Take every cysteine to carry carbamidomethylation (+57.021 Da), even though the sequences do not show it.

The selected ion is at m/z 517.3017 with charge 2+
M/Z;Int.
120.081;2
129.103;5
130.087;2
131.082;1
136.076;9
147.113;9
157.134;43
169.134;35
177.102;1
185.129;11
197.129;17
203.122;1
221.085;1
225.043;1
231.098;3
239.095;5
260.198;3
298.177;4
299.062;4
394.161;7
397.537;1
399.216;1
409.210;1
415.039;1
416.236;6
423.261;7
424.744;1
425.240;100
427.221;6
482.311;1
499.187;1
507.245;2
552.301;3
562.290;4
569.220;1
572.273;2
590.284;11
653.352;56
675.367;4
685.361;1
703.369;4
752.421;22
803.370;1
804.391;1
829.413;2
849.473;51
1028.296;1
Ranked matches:
  AIPVTQ[Deamidated]YLK (prob. 99%)
PTMs: deamidation on Q6
Elemental formula: C49H80N10O14
Error: +3.2 ppm
Bond coverage: 7 of 8
Precursor neutral mass: 1032.589 Da
Order taken from the database: A1-I2
Annotation: y1-H2O at 129.103, y1-NH3 at 130.087, imm. Y at 136.076, y1 at 147.113, a2 at 157.134, int PV-CO at 169.134, b2 at 185.129, int PV at 197.129, int TQ[Deamidated] at 231.098, y2 at 260.198, int PVT at 298.177, int TQ[Deamidated]Y at 394.161, y7-H2O^2+ at 416.236, y3 at 423.261, y7^2+ at 425.240, int PVTQ[Deamidated] at 427.221, int TQ[Deamidated]YL at 507.245, y4 at 552.301, int PVTQ[Deamidated]Y at 590.284, y5 at 653.352, int PVTQ[Deamidated]YL at 703.369, y6 at 752.421, y7 at 849.473

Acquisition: The sample was taken from Homo sapiens. The digestion used trypsin. Fragmentation technique: HCD.